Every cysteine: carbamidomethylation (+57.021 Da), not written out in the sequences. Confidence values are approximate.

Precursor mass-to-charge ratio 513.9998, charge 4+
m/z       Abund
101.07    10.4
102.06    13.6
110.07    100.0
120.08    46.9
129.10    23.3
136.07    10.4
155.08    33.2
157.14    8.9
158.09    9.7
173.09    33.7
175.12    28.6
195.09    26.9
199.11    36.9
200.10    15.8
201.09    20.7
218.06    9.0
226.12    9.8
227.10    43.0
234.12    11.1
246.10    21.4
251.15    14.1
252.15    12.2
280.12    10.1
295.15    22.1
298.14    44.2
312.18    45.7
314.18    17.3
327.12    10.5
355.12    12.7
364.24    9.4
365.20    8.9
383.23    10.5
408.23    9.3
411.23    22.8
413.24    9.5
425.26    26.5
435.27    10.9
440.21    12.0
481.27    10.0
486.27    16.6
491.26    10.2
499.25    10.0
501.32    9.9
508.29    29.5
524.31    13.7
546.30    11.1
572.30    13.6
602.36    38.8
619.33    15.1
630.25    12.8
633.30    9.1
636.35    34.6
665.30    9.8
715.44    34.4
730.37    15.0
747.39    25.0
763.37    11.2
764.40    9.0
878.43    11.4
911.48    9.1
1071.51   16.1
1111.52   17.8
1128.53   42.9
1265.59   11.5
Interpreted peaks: y1 +R = 175.12, y2 +H = 312.18, y3 +I = 425.26, y4 +M[Oxidation] = 572.30, y5³⁺ +Q = 234.12, y10²⁺ = 665.30, y14²⁺ = 878.43, b2 +EA = 201.09, b3 +P = 298.14, y1-NH3 = 158.09, y2-NH3 = 295.15, y3-NH3 = 408.23, y8-CH4SO = 1071.51, y10-CH4SO²⁺ = 633.30, a1 = 102.06, a2 = 173.09, internal-HGC = 355.12, internal-LIH = 364.24, internal-PEAL = 411.23, internal-PEALI = 524.31, immonium Q = 101.07, immonium H = 110.07, immonium F = 120.08
Top hit: EAPEALIHGCFQQM[Oxidation]IHR (confidence 0.99)
Formula: C88H137N27O26S2
Explained intensity: 43%
Cleavages seen: 8 of 16
Taxon: Oryctolagus cuniculus
Residues whose order the peaks leave open: E1-A2, E4-I7, H8-Q12

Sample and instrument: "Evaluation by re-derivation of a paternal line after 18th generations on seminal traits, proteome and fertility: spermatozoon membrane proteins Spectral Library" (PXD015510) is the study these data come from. Sample species: Oryctolagus cuniculus cuniculus. Recorded for this sample: strain: paternal line R; material: spermatozoa. The proteins were cleaved with trypsin. For these measurements the instrument was TripleTOF 5600.